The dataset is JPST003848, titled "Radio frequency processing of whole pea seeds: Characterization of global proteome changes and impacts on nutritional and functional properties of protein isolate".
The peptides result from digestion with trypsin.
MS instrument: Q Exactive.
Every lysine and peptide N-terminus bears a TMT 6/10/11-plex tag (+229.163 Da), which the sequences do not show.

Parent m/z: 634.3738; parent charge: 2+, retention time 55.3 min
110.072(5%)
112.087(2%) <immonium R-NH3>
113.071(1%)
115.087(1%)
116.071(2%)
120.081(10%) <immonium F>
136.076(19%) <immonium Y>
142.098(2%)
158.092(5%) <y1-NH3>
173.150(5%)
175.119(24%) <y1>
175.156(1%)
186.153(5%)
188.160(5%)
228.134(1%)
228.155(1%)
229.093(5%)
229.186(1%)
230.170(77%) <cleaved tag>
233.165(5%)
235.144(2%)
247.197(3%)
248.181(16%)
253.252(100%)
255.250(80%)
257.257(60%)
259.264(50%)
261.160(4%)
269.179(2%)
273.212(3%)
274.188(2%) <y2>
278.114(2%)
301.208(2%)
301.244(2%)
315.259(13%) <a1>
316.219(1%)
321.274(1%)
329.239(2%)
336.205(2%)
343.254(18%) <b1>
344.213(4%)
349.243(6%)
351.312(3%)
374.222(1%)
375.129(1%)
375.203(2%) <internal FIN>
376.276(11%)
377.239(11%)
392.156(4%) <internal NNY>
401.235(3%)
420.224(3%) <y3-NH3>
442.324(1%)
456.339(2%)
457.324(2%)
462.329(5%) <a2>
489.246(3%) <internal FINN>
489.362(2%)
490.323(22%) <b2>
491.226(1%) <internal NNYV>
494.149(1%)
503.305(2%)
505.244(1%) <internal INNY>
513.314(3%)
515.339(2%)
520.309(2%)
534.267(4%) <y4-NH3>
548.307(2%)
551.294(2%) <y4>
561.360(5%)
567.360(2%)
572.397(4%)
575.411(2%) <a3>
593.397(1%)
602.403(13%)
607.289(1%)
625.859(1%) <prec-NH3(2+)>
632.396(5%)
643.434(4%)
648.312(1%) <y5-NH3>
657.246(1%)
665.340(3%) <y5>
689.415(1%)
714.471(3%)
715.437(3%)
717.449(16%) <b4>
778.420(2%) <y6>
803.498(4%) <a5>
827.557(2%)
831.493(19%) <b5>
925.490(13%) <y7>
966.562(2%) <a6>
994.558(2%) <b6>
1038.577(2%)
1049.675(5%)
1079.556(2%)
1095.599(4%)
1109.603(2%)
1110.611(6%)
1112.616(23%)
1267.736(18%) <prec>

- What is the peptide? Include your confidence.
  - IFINNYVR (confident, 99%)